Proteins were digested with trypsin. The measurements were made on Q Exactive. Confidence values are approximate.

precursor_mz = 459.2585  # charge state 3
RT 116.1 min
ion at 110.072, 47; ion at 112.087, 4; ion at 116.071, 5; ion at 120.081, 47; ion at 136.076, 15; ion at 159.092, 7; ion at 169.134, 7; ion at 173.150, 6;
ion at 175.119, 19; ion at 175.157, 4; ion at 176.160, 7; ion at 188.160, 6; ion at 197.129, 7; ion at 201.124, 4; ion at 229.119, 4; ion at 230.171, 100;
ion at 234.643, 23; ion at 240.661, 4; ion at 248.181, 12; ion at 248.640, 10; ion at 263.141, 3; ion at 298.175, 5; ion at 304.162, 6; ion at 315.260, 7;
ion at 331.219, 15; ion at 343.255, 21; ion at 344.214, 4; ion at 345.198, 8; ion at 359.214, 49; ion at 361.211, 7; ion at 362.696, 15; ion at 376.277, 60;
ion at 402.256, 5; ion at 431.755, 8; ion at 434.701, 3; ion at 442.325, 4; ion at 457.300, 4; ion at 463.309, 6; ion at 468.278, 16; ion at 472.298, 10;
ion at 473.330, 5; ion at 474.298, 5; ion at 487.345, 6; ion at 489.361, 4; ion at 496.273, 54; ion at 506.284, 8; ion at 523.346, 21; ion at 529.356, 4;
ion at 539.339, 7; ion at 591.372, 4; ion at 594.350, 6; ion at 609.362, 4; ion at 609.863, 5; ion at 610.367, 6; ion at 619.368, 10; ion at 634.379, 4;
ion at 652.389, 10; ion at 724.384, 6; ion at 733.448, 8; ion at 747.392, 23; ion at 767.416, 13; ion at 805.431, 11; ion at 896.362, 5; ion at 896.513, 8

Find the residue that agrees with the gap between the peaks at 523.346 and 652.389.
Difference 129.043, in line with glutamate (E) (residue mass 129.043).

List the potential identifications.
[+229.1629]-EHIDEFK[+229.1629], probability 0.98

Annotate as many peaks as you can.
376.277 = y1, 523.346 = y2, 652.389 = y3, 767.416 = y4, 359.214 = b1, 496.273 = b2, 248.640 = b2(2+), 609.362 = b3, 724.384 = b4, 362.696 = b4(2+), 634.379 = y3-18, 331.219 = a1, 468.278 = a2, 201.124 = int ID-28, 229.119 = int ID, 110.072 = Imm-H, 120.081 = Imm-F, 230.171 = tag ion

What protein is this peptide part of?
UTP--glucose-1-phosphate uridylyltransferase (UGP1, P32861), residues 302 to 308.

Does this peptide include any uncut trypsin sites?
No.